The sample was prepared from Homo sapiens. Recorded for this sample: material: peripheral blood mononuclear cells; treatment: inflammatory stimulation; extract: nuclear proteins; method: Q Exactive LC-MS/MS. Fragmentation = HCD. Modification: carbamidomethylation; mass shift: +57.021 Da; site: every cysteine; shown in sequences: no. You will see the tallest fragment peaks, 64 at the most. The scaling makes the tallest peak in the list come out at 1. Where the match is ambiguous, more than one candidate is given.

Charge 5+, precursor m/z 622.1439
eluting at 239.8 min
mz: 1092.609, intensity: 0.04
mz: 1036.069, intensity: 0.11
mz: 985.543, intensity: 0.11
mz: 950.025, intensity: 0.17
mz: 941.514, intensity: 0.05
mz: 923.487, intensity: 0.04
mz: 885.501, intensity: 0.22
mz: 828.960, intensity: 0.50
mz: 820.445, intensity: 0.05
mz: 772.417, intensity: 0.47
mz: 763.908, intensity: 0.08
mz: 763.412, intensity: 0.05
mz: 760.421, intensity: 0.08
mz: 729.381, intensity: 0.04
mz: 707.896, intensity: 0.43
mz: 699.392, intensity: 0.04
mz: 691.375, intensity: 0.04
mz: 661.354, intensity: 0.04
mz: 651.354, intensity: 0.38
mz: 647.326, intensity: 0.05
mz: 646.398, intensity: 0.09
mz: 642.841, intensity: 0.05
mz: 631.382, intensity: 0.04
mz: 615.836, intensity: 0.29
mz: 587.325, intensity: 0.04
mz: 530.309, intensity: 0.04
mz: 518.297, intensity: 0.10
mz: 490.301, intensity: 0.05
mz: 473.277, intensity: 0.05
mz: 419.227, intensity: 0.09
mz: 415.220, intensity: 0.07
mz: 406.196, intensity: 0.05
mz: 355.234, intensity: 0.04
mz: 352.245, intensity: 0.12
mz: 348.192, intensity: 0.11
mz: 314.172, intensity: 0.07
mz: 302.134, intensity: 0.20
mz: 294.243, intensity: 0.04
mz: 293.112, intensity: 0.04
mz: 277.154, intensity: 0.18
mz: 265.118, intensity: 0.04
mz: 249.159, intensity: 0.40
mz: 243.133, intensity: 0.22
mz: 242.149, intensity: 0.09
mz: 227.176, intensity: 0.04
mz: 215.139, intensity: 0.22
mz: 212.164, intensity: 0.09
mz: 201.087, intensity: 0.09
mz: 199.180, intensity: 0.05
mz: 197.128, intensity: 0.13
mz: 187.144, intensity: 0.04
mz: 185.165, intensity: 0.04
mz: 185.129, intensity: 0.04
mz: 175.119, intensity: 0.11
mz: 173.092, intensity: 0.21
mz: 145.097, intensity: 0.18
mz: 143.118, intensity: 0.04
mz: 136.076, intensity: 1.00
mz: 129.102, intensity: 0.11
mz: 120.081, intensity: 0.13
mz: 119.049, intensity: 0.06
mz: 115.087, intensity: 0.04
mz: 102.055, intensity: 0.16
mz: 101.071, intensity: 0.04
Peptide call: YLAAVLEYLTAEILELAGNAARDNKKTR [0.99]
Molecular formula: C138H228N38O43 | Monoisotopic mass: 3105.6822 Da | Precursor mass error: +0.3 ppm | Cleavages seen: 20 of 27 | Precursor neutral mass: 3105.683 Da
Fragment matches: imm E = 102.055, imm Y = 136.076, internal-TA-CO = 145.097, internal-TA = 173.092, y(1)+ = 175.119, internal-LA = 185.129, internal-LT-CO = 187.144, internal-LT-H2O = 197.128, internal-IL-CO = 199.180, internal-AE = 201.087, internal-LT = 215.139, internal-IL = 227.176, internal-AAV = 242.149, internal-LE = 243.133, a(2)+ = 249.159, internal-EY-CO = 265.118, b(2)+ = 277.154, internal-EY = 293.112, internal-TAE = 302.134, internal-AEI = 314.172, b(3)+ = 348.192, internal-LAAV = 355.234, internal-LEY = 406.196, internal-LTAE = 415.220, b(4)+ = 419.227, a(5)+ = 490.301, b(5)+ = 518.297, y(9)++ = 530.309, y(10)++ = 587.325, y(11)++ = 615.836, b(6)+ = 631.382, y(12)-NH3++ = 642.841, y(5)+ = 646.398, y(12)++ = 651.354, y(13)++ = 707.896, b(7)+ = 760.421, y(14)-H2O++ = 763.412, y(14)-NH3++ = 763.908, y(14)++ = 772.417, y(15)-NH3++ = 820.445, y(15)++ = 828.960, y(16)++ = 885.501, b(8)+ = 923.487, y(17)-NH3++ = 941.514, y(17)++ = 950.025, y(18)++ = 985.543, y(19)++ = 1036.069, y(20)++ = 1092.609